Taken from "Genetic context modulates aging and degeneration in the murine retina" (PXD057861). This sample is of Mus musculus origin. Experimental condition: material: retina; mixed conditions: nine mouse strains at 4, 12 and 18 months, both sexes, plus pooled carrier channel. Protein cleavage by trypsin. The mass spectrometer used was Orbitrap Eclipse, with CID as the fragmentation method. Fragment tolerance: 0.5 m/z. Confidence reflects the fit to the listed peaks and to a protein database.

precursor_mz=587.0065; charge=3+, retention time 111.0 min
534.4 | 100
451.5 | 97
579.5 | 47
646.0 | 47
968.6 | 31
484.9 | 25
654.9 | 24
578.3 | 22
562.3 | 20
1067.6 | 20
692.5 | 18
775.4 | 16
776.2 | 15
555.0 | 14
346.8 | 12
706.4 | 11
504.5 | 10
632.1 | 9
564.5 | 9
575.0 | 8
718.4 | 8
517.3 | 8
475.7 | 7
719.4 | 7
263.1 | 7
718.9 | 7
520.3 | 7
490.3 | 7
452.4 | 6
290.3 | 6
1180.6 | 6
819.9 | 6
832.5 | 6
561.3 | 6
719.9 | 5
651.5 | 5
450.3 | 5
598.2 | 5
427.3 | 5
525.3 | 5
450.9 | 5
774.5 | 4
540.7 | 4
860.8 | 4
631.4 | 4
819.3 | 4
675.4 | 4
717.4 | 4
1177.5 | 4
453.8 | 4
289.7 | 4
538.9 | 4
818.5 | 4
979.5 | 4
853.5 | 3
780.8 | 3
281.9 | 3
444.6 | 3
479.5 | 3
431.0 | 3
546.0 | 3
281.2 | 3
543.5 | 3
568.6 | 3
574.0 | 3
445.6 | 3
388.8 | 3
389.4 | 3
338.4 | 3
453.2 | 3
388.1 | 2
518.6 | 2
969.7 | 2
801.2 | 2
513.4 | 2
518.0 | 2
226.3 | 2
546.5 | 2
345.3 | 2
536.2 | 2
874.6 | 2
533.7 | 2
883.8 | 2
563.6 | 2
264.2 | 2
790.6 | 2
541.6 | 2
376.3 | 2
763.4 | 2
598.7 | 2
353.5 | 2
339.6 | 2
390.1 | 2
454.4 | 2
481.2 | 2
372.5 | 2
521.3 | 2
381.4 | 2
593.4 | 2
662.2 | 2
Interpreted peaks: 346.8 y3(2+) | 376.3 b1 | 451.5 y1 | 452.4 y1+i | 484.9 b6(2+) | 520.3 b3 | 521.3 b3+i | 534.4 b7(2+) | 579.5 y2 | 646.0 b9-H2O(2+) | 654.9 b9(2+) | 692.5 y3 or y9(2+) | 706.4 b4 | 853.5 b5 | 968.6 b6 | 969.7 b6+i | 1067.6 b7 | 1180.6 b8
Interpretation: [TMTpro]-ASGWFDVLQK[TMTpro], almost certain, 99%
PTMs: a TMTpro tag on the N-terminus and a TMTpro tag on K10; Calculated monoisotopic mass: 1757.9962 Da; Intensity explained: 55%; Backbone bonds with an ion: 8 of 9; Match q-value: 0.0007; Neutral mass: 1757.998 Da